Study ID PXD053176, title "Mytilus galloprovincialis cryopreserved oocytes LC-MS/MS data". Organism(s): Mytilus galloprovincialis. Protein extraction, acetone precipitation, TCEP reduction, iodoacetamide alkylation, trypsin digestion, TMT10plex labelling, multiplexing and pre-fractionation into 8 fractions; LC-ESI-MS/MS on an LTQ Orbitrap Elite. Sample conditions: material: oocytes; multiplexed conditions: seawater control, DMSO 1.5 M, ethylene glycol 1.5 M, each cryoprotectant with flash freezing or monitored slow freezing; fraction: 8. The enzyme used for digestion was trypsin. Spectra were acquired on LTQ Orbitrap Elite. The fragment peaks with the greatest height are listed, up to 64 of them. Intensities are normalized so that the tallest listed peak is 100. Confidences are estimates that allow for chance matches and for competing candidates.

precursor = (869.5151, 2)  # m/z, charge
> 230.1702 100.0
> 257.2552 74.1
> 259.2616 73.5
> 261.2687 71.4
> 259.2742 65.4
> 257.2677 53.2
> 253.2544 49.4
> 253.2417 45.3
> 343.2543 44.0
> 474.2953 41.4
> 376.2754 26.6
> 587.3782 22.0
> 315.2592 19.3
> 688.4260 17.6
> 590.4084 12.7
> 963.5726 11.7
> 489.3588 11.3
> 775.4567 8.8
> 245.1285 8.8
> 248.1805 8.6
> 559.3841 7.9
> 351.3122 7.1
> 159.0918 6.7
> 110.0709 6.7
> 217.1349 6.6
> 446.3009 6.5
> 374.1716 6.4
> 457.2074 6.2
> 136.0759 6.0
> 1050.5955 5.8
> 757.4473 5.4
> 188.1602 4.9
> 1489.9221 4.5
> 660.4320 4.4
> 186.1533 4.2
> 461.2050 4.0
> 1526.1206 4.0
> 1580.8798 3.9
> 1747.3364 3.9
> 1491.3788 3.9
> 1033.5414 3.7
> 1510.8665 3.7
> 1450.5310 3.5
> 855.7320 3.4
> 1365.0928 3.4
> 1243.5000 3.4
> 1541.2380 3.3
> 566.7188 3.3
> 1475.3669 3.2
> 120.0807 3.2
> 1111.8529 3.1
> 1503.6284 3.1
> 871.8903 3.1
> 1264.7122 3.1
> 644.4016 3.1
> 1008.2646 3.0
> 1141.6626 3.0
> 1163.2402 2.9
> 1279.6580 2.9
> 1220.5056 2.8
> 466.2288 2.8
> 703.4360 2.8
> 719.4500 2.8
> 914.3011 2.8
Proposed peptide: (tmt)-LMLTSPFETIK(tmt), high, 99%
PTMs: a TMT 6/10/11-plex tag on the N-terminus and a TMT 6/10/11-plex tag on K11; Chemical formula: C75[13C]8H138N14[15N]2O21S; Precursor error: +0.2 ppm; Share of listed intensity explained: 38%; Bond coverage: 9 of 10; Protein: Uncharacterized protein (MGAL_10B007857, A0A8B6DKJ4); Taxon: Mytilus galloprovincialis; Neutral mass: 1737.016 Da
Assigned peaks:
ion	m/z
tag ion	230.1702
b1	343.2543
b2	474.2953
y1	376.2754
b3	587.3782
a1	315.2592
b4	688.4260
y3	590.4084
y6	963.5726
y2	489.3588
b5	775.4567
a3	559.3841
a2	446.3009
PFE internal	374.1716
y7	1050.5955
b5-H2O	757.4473
a4	660.4320
SPFE internal	461.2050
Imm-F	120.0807
y4	719.4500